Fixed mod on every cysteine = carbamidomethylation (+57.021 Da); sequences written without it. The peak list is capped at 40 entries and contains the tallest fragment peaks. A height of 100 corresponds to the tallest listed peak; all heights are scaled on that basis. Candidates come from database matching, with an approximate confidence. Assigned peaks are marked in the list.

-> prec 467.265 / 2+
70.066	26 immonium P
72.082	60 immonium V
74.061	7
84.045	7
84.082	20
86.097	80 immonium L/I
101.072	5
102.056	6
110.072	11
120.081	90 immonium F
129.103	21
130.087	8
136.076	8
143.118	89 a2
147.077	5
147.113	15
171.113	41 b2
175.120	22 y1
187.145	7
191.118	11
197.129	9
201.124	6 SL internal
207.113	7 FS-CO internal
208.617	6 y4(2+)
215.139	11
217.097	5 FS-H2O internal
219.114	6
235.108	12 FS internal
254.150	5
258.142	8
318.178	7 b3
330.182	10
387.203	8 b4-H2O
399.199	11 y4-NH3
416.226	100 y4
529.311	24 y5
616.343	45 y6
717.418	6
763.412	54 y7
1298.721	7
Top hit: AVFSLPSGR - 90%
Modifications: none; Calculated monoisotopic mass: 932.5080 Da; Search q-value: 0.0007; Protein: AB hydrolase-1 domain-containing protein (SMACR_04114, A0A8S8ZHP4); Location: 2-10; Taxon: Sordaria macrospora; Neutral mass: 932.515 Da; Order not fixed by the main ion series: A1-V2, P6-G8

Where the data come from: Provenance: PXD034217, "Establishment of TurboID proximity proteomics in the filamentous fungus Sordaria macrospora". Organism of origin: Sordaria macrospora. Experimental condition: material: mycelium; medium: Sordaria Westergaard's medium with 50 nM biotin and 40 mg/L arginine; time: 4 days growth; treatment: biotin boost 10 µM, 30 min; extract: biotin affinity purification (Strep-Tactin). Peptides were produced with trypsin as the protease. Instrument of acquisition: Q Exactive HF. Fragment m/z values are singly charged equivalents where a charge could be assigned, and as recorded otherwise.